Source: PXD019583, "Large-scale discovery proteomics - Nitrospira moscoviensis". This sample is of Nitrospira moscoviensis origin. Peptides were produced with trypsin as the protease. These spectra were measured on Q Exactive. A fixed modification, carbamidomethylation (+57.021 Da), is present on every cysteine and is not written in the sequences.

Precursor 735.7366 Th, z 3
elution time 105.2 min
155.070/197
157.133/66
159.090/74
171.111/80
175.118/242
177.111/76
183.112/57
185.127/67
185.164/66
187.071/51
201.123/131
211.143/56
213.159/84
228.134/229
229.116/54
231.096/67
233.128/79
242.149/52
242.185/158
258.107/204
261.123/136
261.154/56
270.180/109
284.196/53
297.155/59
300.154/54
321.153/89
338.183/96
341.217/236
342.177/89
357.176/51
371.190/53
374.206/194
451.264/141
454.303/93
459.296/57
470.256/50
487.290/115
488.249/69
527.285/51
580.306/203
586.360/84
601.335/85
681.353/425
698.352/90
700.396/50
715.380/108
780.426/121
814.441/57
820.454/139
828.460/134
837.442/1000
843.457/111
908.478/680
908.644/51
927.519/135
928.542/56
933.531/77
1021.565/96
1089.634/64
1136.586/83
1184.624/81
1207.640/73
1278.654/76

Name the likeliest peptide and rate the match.
- GGINPYLLVAADIAGVTEIYR (prob. 0.90)

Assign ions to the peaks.
175.118  y1
338.183  y2
451.264  y3
580.306  y4
681.353  y5
780.426  y6
837.442  y7
908.478  y8
1021.565  y9
1136.586  y10
1207.640  y11
1278.654  y12
228.134  b3
342.177  b4
715.380  b7
828.460  b8
927.519  b9
1184.624  b12
321.153  y2-NH3
698.352  b7-NH3
157.133  internal IA-CO
171.111  internal GI
183.112  internal VT-H2O
185.127  internal IA
185.164  internal LV-CO
187.071  internal AD
201.123  internal VT
213.159  internal LV
229.116  internal DI
231.096  internal TE
233.128  internal PY-CO
242.149  internal VAA
258.107  internal AAD
261.123  internal PY
284.196  internal LVA
300.154  internal ADI
341.217  internal IAGV
357.176  internal VAAD
371.190  internal AADI
374.206  internal PYL
487.290  internal PYLL
488.249  internal INPY
586.360  internal PYLLV

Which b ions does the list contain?
b3, b4, b7, b8, b9 and b12.